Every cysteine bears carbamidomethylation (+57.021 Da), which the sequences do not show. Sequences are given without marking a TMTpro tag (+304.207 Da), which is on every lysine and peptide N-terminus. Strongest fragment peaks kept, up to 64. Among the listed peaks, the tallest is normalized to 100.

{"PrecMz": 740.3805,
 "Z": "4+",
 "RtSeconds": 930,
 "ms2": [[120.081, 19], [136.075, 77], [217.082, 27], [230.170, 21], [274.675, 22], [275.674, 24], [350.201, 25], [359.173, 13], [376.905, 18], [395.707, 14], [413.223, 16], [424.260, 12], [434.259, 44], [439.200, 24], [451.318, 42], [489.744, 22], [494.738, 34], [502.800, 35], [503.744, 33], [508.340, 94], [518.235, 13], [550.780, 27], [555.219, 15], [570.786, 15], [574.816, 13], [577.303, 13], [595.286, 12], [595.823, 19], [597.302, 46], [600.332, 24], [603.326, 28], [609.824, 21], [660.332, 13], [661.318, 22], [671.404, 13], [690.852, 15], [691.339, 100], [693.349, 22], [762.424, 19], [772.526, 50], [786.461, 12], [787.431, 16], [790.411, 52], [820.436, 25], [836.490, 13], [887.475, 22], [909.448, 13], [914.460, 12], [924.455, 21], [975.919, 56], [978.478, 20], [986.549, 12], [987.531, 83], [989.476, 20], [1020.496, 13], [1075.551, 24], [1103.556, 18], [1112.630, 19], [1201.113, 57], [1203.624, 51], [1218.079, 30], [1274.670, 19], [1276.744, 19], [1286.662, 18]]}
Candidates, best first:
1) EPCVESLVSQYFQTVTDYGK (good)
Modifications: only the fixed ones; Elemental formula: C120[13C]14H206N26[15N]4O42S; Precursor error: -1.6 ppm; Matched intensity: 28%; Bond coverage: 8 of 19; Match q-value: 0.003; From protein: Apolipoprotein A-II (APOA2, P02652); Residues: 27-46; Neutral mass: 2957.493 Da; Residues the ladder does not order: P2-C3, E5-T14, T16-D17
Assignments: {"120.081": "immonium F", "136.075": "immonium Y", "434.259": "b1", "439.200": "internal QYF", "451.318": "y1", "508.340": "y2", "671.404": "y3", "691.339": "b3", "790.411": "b4", "887.475": "y5", "986.549": "y6"}

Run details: Origin (species): Homo sapiens. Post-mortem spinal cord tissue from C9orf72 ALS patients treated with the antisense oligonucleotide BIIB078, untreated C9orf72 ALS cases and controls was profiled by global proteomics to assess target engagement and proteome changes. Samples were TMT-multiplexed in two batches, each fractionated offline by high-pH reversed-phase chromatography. The sample: run type: fraction series; material: spinal cord tissue; extract: high-pH reversed-phase peptide fraction; fraction: 06. Enzyme used for proteolysis: trypsin. MS instrument: Orbitrap Astral | fragmentation: HCD.